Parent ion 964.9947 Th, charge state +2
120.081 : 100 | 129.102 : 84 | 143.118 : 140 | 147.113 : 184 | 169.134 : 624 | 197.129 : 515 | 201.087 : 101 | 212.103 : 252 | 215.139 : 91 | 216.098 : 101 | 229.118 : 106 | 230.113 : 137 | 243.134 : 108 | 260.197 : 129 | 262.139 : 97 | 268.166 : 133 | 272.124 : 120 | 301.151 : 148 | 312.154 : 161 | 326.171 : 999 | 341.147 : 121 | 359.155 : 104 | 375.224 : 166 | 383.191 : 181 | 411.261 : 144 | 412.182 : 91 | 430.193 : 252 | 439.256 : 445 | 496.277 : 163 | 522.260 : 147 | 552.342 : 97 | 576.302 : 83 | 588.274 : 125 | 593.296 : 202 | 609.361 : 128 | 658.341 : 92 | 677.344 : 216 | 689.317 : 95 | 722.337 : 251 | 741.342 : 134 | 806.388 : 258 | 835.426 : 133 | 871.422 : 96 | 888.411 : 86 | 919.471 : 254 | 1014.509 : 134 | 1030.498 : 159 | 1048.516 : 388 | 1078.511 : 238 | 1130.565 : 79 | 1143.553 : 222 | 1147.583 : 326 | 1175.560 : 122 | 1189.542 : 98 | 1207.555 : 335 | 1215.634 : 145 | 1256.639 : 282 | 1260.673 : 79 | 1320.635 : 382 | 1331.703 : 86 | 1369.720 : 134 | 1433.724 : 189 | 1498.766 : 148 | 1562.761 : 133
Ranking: {"GIPVEILENEIEAM(+15.99)LDK": "near certain"}
Mods: oxidation on M14
Formula: C84H141N19O30S
Calculated mass: 1927.9812 Da
Error: -3.3 ppm
Intensity explained: 48%
Cleavages seen: 13 of 16
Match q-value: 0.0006
Precursor neutral mass: 1927.975 Da
Order not shown by the fragments: G1-P3, N9-E10
Marked peaks: [(326.171, "int. PVE"), (439.256, "int. IPVE"), (1320.635, "y11"), (1207.555, "y10"), (1256.639, "y11-CH4SO"), (722.337, "y6"), (1078.511, "y9"), (1143.553, "y10-CH4SO"), (593.296, "y5"), (1433.724, "y12"), (147.113, "y1"), (375.224, "y3"), (496.277, "b5"), (1498.766, "y13-CH4SO"), (522.260, "y4"), (143.118, "a2"), (1014.509, "y9-CH4SO"), (1369.720, "y12-CH4SO"), (1562.761, "y13"), (835.426, "y7"), (268.166, "b3"), (609.361, "b6"), (1189.542, "y10-H2O"), (552.342, "int. PVEIL"), (262.139, "y2"), (658.341, "y6-CH4SO"), (129.102, "y1-H2O")]

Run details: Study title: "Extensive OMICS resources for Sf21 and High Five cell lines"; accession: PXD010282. Species listed for the study: Spodoptera frugiperda and Trichoplusia ni. Sample details: strain: Sf21; material: cells; extract: tryptic peptides, high pH reversed-phase prefractionated; method: MaxQuant Andromeda peak list, HCD FTMS. The protein sample was treated with trypsin for digestion. Processing: isotope clusters collapsed and converted to charge 1; other peaks left as measured.